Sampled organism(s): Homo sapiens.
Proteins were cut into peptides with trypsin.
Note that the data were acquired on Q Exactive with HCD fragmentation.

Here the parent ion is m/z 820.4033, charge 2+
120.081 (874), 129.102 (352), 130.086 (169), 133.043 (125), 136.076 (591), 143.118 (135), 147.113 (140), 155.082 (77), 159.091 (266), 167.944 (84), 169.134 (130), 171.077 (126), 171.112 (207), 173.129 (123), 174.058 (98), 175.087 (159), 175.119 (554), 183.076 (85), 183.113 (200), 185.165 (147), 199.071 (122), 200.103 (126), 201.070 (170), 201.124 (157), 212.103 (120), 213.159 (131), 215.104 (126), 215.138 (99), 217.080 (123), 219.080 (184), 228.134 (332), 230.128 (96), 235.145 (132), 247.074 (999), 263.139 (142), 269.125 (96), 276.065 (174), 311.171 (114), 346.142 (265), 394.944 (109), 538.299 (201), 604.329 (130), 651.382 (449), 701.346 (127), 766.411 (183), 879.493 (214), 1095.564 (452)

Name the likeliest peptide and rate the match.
{"MDVAQSELDIYLSR": "firm, 99%"}

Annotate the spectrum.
[(247.074, "b2"), (136.076, "imm(Y)"), (175.119, "y1"), (1095.564, "y9"), (651.382, "y5"), (346.142, "b3"), (879.493, "y7"), (171.112, "int. VA"), (538.299, "y4"), (183.113, "int. LS-H2O"), (219.080, "a2"), (766.411, "y6"), (201.124, "int. LS"), (143.118, "int. VA-CO"), (215.104, "int. DV"), (200.103, "int. AQ"), (173.129, "int. LS-CO"), (217.080, "int. SE"), (199.071, "int. SE-H2O")]

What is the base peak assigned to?
The signal at m/z 247.074 is annotated b2: the first 2 residues (MD), charge 1+.

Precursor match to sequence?
The calculated m/z equals 820.4034; accordingly, the error equals -0.2 ppm.

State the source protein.
Structural maintenance of chromosomes protein 4 (SMC4, Q9NTJ3), residues 499 to 512.

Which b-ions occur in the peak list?
b2 and b3.